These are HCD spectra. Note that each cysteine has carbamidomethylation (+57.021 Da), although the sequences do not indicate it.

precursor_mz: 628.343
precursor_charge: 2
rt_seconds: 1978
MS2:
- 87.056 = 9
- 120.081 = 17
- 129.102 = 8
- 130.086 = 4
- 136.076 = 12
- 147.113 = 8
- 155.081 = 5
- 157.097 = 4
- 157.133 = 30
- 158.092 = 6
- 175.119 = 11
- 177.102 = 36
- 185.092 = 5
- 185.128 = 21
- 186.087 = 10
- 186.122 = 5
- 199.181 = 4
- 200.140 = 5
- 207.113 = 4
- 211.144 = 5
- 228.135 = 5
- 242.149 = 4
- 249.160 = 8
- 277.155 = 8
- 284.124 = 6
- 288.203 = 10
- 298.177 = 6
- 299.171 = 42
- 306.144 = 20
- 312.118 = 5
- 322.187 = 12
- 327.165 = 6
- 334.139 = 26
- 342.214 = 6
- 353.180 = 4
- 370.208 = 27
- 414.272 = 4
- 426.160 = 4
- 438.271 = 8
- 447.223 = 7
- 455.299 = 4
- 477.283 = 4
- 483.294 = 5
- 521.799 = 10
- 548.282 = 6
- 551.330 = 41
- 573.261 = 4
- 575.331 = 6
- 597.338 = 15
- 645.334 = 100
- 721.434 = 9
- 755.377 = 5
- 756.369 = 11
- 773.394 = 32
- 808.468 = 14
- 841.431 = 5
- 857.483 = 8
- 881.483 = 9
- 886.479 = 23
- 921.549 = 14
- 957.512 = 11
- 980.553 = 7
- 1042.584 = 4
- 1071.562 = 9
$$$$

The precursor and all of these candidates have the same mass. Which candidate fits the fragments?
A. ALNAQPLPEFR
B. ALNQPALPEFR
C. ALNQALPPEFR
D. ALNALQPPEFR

Choice D (ALNALQPPEFR). Ion types: b and y; matched: 9 for A, 7 for B, 8 for C and 12 for D.

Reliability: secure
Peak labels: {"175.119": "y1", "322.187": "y2", "548.282": "y4", "645.334": "y5", "773.394": "y6", "886.479": "y7", "957.512": "y8", "1071.562": "y9", "185.128": "b2", "299.171": "b3", "370.208": "b4", "483.294": "b5", "158.092": "y1-NH3", "755.377": "y6-H2O", "756.369": "y6-NH3", "353.180": "b4-NH3", "157.133": "a2", "342.214": "a4", "455.299": "a5", "186.087": "NA internal", "200.140": "LN-CO internal", "228.135": "LN internal", "242.149": "LQ internal", "87.056": "immonium N", "120.081": "immonium F"}